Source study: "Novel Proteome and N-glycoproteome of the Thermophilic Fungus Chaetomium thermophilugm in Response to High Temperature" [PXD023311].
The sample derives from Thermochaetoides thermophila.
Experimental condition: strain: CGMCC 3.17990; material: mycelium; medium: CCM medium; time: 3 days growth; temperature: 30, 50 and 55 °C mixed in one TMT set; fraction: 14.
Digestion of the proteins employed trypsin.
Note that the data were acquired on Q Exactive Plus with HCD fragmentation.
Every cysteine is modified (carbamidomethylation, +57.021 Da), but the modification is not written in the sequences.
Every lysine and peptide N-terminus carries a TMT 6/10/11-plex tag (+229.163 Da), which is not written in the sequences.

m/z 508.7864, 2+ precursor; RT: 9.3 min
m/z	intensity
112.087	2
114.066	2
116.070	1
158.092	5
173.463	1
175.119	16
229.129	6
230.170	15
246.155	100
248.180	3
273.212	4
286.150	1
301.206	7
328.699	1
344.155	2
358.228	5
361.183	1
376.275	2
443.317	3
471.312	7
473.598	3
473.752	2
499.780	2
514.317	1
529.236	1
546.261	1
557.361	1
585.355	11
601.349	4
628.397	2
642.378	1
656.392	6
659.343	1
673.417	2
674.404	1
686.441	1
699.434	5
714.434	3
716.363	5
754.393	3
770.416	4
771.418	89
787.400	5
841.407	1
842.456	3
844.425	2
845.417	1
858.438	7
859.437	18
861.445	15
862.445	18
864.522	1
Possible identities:
#1 AGLNADAR | 0.99
Error: -3.0 ppm
Share of listed intensity explained: 74%
Organism: Chaetomium thermophilum
Explained peaks: imm. R-NH3 (112.09), y1-NH3 (158.09), y1 (175.12), y2-NH3 (229.13), whole tag (230.17), y2 (246.16), a1 (273.21), b1 (301.21), y3-NH3 (344.16), b2 (358.23), y3 (361.18), a3 (443.32), b3 (471.31), parent-H2O 2+ (499.78), y5-NH3 (529.24), y5 (546.26), a4 (557.36), b4 (585.36), a5 (628.40), b5 (656.39), y6 (659.34), y7 (716.36), b6-NH3 (754.39), b6 (771.42), b7 (842.46)